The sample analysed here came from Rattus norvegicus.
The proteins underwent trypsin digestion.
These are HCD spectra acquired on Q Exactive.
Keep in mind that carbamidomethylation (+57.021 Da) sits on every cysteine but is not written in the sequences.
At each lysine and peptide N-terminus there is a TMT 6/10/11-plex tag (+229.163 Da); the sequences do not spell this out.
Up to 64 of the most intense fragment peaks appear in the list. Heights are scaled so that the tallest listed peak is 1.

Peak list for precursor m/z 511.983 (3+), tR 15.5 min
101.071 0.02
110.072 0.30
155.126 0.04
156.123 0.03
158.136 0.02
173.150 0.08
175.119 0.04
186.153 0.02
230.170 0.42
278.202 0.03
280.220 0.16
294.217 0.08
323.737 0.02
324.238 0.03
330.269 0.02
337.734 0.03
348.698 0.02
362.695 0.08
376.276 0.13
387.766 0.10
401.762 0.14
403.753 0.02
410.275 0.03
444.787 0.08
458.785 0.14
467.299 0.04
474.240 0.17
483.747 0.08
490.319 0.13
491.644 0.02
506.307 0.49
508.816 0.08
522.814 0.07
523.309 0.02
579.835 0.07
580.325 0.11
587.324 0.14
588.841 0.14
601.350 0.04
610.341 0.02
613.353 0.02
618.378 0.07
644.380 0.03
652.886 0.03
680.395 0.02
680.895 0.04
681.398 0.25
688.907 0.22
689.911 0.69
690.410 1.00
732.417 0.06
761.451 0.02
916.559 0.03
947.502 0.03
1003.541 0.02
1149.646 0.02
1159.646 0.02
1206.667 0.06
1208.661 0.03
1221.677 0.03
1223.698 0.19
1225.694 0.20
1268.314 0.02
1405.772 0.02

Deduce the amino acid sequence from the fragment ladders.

Precursor: m/z 511.983; charge: 3+; neutral mass: 1532.927 Da.

y series, read from the C-terminus, beginning at water plus a proton (19.018):
y1 376.276: +357.258 = K(+229.16)
y2 490.319: +114.043 = N
y3 618.378: +128.059 = Q
y4 732.417: +114.039 = N
y6 947.502: +215.085 = a mass that would fit N + T, or Q + S
What is left from the last y ion to MH+: 586.43 = K(+229.16) with the terminal +229.16

These singly charged ions give only part of the sequence: K[215.085 Da]NQNK.

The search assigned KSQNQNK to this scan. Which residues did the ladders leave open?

SQ weighs 215.091, for the gap of 215.085.
The whole peptide comes to 1532.924 Da, against 1532.927 measured.

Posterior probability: 0.99
Marked peaks:
m/z 376.28: y1
m/z 490.32: y2
m/z 618.38: y3
m/z 732.42: y4
m/z 947.50: y6
m/z 294.22: b1++
m/z 337.73: b2++
m/z 401.76: b3++
m/z 916.56: b4
m/z 458.79: b4++
m/z 522.81: b5++
m/z 579.84: b6++
m/z 601.35: y3-NH3
m/z 506.31: p-NH3+++
m/z 101.07: Imm-Q
m/z 230.17: cleaved tag